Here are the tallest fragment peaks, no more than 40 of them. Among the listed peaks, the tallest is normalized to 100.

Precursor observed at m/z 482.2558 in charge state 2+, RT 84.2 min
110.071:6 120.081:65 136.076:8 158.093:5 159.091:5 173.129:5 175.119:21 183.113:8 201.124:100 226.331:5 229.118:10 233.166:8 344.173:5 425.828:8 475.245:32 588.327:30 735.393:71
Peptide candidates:
1. DLFLNWR (prob. 99%)
Mods: none
Molecular formula: C46H66N12O11
Matched intensity: 88%
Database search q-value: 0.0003
Protein: Calcium-binding EF hand family protein (A0A3Q7GB54)
Residues whose order the peaks leave open: D1-L2, N5-W6
Assigned peaks:
110.071 6 ?
120.081 65 Imm-F
136.076 8 ?
158.093 5 y1-17
159.091 5 Imm-W
173.129 5 ?
175.119 21 y1
183.113 8 ?
201.124 100 a2
226.331 5 ?
229.118 10 b2
233.166 8 ?
344.173 5 y2-17
425.828 8 ?
475.245 32 y3
588.327 30 y4
735.393 71 y5

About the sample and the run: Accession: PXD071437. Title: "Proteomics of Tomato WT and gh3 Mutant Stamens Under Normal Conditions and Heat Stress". Taxon: Solanum lycopersicum. Recorded for this sample: strain: Micro-Tom; material: stamens from 10 mm floral buds. Digestion: trypsin. MS instrument: Q Exactive.